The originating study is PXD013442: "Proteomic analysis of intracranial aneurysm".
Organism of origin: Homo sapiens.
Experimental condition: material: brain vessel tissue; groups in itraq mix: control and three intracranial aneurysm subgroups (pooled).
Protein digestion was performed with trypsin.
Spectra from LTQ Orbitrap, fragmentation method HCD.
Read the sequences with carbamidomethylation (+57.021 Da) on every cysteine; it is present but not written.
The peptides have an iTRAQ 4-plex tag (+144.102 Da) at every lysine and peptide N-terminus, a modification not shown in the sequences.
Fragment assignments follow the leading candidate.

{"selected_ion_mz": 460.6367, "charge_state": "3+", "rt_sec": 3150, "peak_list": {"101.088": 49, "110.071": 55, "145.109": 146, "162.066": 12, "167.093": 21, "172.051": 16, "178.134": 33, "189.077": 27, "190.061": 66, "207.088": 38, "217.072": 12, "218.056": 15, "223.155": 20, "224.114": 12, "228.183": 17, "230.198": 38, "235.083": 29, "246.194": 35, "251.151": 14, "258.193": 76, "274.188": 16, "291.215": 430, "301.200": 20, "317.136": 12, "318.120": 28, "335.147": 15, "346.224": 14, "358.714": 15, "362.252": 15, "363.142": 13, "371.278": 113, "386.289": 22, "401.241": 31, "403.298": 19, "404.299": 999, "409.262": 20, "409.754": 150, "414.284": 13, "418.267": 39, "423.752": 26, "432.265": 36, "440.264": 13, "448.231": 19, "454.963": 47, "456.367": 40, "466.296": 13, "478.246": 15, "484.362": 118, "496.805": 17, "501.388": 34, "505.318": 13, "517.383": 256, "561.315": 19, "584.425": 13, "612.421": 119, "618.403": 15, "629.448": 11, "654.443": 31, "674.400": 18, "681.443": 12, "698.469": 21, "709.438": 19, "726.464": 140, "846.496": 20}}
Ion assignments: 110.071 -> immonium H, 145.109 -> whole tag, 223.155 -> int. HI-CO, 230.198 -> a1, 251.151 -> int. HI, 258.193 -> b1, 274.188 -> y1-NH3, 291.215 -> y1, 371.278 -> b2, 386.289 -> y2-H2O, 404.299 -> y2, 423.752 -> b6-NH3++, 432.265 -> b6++, 440.264 -> y6-NH3++, 454.963 -> precursor-NH3+++, 456.367 -> a3, 484.362 -> b3, 496.805 -> y7-NH3++, 505.318 -> y7++, 517.383 -> y3, 584.425 -> a4, 612.421 -> b4, 654.443 -> y4, 698.469 -> a5, 709.438 -> b5-NH3, 726.464 -> b5, 846.496 -> b6-NH3
Interpretation: LILQNHILK
Probability correct: 99%
Competing matches: none in contention
Mods: only the fixed ones
Precursor error: -1.5 ppm
Explained intensity: 75%
Backbone bonds with an ion: 8 of 8
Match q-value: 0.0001
Species: Homo sapiens
Measured neutral mass: 1378.888 Da